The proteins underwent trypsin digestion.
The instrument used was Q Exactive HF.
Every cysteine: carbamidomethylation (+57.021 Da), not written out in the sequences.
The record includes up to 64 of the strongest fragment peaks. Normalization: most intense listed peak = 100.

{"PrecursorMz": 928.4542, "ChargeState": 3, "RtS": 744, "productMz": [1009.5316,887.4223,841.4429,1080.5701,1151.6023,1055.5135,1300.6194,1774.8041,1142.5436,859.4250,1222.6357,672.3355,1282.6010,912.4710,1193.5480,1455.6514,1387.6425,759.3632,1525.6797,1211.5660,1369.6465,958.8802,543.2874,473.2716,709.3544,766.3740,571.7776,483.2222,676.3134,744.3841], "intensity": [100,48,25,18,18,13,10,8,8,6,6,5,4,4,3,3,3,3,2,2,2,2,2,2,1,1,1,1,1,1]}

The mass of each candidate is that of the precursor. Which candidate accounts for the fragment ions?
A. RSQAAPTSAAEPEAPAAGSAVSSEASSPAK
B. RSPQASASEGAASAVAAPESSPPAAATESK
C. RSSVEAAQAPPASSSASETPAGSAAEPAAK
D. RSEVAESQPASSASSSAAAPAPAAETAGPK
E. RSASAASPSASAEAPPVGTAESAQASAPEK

D - RSEVAESQPASSASSSAAAPAPAAETAGPK.

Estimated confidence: 99%
Peak labels:
* 473.2716 = y5
* 543.2874 = b5
* 571.7776 = b11 2+
* 672.3355 = b6
* 744.3841 = y8
* 759.3632 = b7
* 841.4429 = y9
* 859.4250 = a8
* 887.4223 = b8
* 912.4710 = y10
* 1009.5316 = y11
* 1055.5135 = b10
* 1080.5701 = y12
* 1142.5436 = b11
* 1151.6023 = y13
* 1211.5660 = b12-H2O
* 1222.6357 = y14
* 1282.6010 = b13-H2O
* 1300.6194 = b13
* 1369.6465 = b14-H2O
* 1387.6425 = b14
* 1774.8041 = b19